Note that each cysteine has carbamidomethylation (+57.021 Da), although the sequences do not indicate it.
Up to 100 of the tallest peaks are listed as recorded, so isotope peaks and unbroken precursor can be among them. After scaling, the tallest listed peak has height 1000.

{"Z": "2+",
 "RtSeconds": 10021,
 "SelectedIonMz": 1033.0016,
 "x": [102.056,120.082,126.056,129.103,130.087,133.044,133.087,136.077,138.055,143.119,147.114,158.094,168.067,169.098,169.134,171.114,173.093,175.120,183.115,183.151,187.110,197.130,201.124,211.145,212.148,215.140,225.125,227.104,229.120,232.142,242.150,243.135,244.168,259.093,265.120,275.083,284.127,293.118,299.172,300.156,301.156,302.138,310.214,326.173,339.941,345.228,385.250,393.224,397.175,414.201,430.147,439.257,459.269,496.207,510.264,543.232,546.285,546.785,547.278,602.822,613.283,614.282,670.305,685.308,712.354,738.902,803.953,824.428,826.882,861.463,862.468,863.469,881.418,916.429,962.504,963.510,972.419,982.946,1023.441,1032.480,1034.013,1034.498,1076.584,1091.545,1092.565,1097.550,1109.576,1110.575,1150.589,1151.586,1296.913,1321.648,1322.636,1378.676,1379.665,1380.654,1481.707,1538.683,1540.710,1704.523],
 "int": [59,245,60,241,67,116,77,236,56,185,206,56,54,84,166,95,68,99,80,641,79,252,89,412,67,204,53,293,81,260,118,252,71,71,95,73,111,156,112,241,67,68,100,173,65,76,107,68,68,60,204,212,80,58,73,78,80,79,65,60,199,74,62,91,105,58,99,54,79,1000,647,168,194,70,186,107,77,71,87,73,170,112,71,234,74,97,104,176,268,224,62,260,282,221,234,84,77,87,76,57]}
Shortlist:
- LQ(deam)GINCGPDFTPSFANLGR - 90%
- LQGIN(deam)CGPDFTPSFANLGR - 5%
Mods: deamidation on Q2 | Theoretical neutral mass: 2063.9735 Da | Precursor mass error: +7.3 ppm | Share of listed intensity explained: 35% | Bonds covered: 12 of 18 | Organism: Homo sapiens | Measured neutral mass: 2063.989 Da | Residues the ladder does not order: L1-Q2, N5-C6, P8-D9, P12-A15
Peak labels (best match): F immonium at 120.082, C(cam) immonium at 133.044, y1-17 at 158.094, y1 at 175.120, a2 at 215.140, b2-18 at 225.125, y2 at 232.142, b2 at 243.135, int ANL at 299.172, b3 at 300.156, y3 at 345.228, int Q(deam)GIN at 414.201, y4 at 459.269, b5-17 at 510.264, y10-18^2 at 546.285, y10-18^2 M+1 at 546.785, y15^2 at 826.882, y8 at 861.463, y8 M+1 at 862.468, y8 M+2 at 863.469, y9 at 962.504, y9 M+1 at 963.510, y10-17 at 1092.565, y10 at 1109.576, y12 at 1321.648, y13 at 1378.676

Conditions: This sample is of Homo sapiens origin. Sample conditions: method: Q Exactive, LC-MS/MS. Peptides were produced with trypsin as the protease. Frag. method: HCD.